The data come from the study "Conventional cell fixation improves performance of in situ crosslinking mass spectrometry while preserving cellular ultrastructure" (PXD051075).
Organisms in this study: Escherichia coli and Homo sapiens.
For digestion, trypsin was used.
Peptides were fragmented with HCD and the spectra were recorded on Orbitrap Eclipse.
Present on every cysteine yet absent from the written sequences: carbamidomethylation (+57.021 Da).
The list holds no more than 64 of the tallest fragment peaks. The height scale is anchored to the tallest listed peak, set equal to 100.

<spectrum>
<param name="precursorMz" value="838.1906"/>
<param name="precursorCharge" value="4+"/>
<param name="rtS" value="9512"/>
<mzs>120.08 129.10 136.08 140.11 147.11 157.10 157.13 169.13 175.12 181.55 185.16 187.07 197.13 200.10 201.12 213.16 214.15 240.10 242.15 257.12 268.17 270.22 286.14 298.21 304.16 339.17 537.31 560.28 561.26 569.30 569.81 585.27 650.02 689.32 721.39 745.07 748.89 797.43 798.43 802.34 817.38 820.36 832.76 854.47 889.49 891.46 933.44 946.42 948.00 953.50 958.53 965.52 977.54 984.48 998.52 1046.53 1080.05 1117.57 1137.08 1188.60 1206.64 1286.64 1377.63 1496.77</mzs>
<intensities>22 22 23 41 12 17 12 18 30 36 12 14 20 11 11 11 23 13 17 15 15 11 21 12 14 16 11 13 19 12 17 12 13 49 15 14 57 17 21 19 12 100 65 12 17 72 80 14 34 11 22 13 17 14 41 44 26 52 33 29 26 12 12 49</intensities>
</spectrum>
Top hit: VGEPVALSEEERLK[+56.0262]LAQQQAALLMQQEER, medium
Observed mass: 3348.733 Da
Peak assignments: 820.36 [y6]; 933.44 [y7]; 1117.57 [y9]; 689.32 [y5]; 1046.53 [y8]; 175.12 [y1]; 1188.60 [y10]; 129.10 [a2]; 286.14 [b3]; 802.34 [y6-H2O]; 561.26 [y4]; 889.49 [b16++]; 157.10 [b2]; 797.43 [b14++]; 721.39 [b19+++]; 268.17 [internal PVA]; 745.07 [b20+++]; 304.16 [y2]; 298.21 [internal ALL]